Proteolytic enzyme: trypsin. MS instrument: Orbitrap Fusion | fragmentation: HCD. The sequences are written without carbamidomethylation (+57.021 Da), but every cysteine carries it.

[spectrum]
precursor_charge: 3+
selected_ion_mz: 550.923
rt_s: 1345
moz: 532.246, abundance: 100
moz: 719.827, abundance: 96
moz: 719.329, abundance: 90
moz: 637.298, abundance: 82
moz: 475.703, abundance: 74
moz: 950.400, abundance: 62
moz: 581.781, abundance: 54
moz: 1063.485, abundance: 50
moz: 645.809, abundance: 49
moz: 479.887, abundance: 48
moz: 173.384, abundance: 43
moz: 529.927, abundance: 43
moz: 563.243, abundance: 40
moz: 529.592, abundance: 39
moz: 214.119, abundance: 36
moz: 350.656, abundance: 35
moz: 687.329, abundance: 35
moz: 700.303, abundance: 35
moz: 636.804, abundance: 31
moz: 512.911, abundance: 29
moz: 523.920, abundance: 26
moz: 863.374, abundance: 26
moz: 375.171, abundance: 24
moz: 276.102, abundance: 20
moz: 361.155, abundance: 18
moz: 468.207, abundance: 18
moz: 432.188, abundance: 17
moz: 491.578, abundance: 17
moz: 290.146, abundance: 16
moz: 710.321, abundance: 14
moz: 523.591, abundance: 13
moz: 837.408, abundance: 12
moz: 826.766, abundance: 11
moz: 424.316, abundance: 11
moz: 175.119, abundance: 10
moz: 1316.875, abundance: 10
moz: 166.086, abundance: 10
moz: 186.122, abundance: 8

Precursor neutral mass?
1649.747 Da, calculated as (m/z − 1.00728) × 3.

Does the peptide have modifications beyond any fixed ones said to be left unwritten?
Yes, modified as follows: oxidation on M4.

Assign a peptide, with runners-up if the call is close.
GGVM[Oxidation]QVISYHSGEDR
Certainty: confident

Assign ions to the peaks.
y(1) 175.119; a(3) 186.122; b(3) 214.119; internal-M[Oxidation]Q 276.102; y(2) 290.146; y(6)(2+) 350.656; b(4) 361.155; internal-VM[Oxidation]Q 375.171; y(7)(2+) 432.188; y(8)(2+) 475.703; y(12)(3+) 479.887; y(13)(3+) 512.911; parent-CH4SO(3+) 529.592; parent-CH4SO(3+) 13C 529.927; y(9)(2+) 532.246; y(5) 563.243; y(10)(2+) 581.781; y(11)-H2O(2+) 636.804; y(11)-NH3(2+) 637.298; y(11)(2+) 645.809; y(12)-CH4SO(2+) 687.329; y(6) 700.303; y(12)-H2O(2+) 710.321; y(12)(2+) 719.329; y(12)(2+) 13C 719.827; y(7) 863.374; y(8) 950.400; y(9) 1063.485